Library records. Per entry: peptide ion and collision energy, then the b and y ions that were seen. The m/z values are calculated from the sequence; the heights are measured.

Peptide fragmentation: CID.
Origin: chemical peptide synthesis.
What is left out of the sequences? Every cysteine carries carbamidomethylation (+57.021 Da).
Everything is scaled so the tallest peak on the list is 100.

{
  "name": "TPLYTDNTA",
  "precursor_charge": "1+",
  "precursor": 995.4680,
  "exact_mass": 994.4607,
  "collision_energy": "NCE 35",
  "mz_array": [305.146, 312.192, 475.255, 521.220, 576.303, 684.284, 691.330, 797.368, 805.373, 894.420, 906.420],
  "intensity_array": [3, 18, 52, 10, 20, 40, 100, 13, 67, 4, 91],
  "ion": ["y(3)", "b(3)", "b(4)", "y(5)", "b(5)", "y(6)", "b(6)", "y(7)", "b(7)", "y(8)", "b(8)"]
}

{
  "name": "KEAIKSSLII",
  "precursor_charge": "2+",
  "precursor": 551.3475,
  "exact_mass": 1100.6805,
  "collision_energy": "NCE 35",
  "mz_array": [245.186, 329.182, 358.270, 429.258, 485.800, 487.300, 532.334, 570.361, 657.393, 744.425, 773.513, 844.550, 857.509, 970.593, 973.593],
  "intensity_array": [14, 3, 1, 24, 100, 3, 3, 3, 2, 8, 1, 4, 40, 4, 10],
  "ion": ["y(2)", "b(3)", "y(3)", "b(8)(2+)", "b(9)(2+)", "y(9)(2+)", "y(5)", "b(5)", "b(6)", "b(7)", "y(7)", "y(8)", "b(8)", "b(9)", "y(9)"]
}

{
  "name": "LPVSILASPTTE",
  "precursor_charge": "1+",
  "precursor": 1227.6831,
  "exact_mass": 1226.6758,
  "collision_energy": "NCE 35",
  "mz_array": [350.156, 397.245, 447.209, 510.329, 534.241, 605.278, 623.413, 694.450, 718.362, 781.482, 831.446, 878.535, 918.478, 979.582, 1017.546, 1080.630, 1114.599],
  "intensity_array": [3, 7, 31, 39, 28, 18, 62, 67, 56, 100, 11, 11, 18, 26, 7, 61, 10],
  "ion": ["y(3)", "b(4)", "y(4)", "b(5)", "y(5)", "y(6)", "b(6)", "b(7)", "y(7)", "b(8)", "y(8)", "b(9)", "y(9)", "b(10)", "y(10)", "b(11)", "y(11)"]
}

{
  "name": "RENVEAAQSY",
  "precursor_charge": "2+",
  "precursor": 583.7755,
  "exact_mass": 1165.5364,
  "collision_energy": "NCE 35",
  "mz_array": [182.081, 269.113, 350.175, 385.693, 397.172, 400.194, 449.723, 468.209, 493.239, 499.262, 539.246, 628.305, 668.289, 699.342, 770.379, 898.438, 985.470],
  "intensity_array": [9, 40, 2, 9, 16, 1, 13, 12, 100, 12, 12, 19, 7, 26, 33, 72, 13],
  "ion": ["y(1)", "y(2)", "b(6)(2+)", "b(7)(2+)", "y(3)", "b(3)", "b(8)(2+)", "y(4)", "b(9)(2+)", "b(4)", "y(5)", "b(5)", "y(6)", "b(6)", "b(7)", "b(8)", "b(9)"]
}

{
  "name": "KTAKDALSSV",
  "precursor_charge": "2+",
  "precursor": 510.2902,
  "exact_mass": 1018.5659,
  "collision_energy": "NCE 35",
  "mz_array": [205.118, 230.150, 292.150, 301.187, 364.719, 395.719, 405.234, 408.235, 429.282, 446.243, 451.751, 476.271, 544.309, 591.298, 615.346, 719.393, 728.430, 790.430, 815.462, 891.478, 902.494],
  "intensity_array": [32, 5, 18, 5, 5, 3, 5, 11, 29, 3, 55, 11, 11, 5, 11, 11, 63, 34, 50, 100, 18],
  "ion": ["y(2)", "b(2)", "y(3)", "b(3)", "b(7)(2+)", "y(8)(2+)", "y(4)", "b(8)(2+)", "b(4)", "y(9)(2+)", "b(9)(2+)", "y(5)", "b(5)", "y(6)", "b(6)", "y(7)", "b(7)", "y(8)", "b(8)", "y(9)", "b(9)"]
}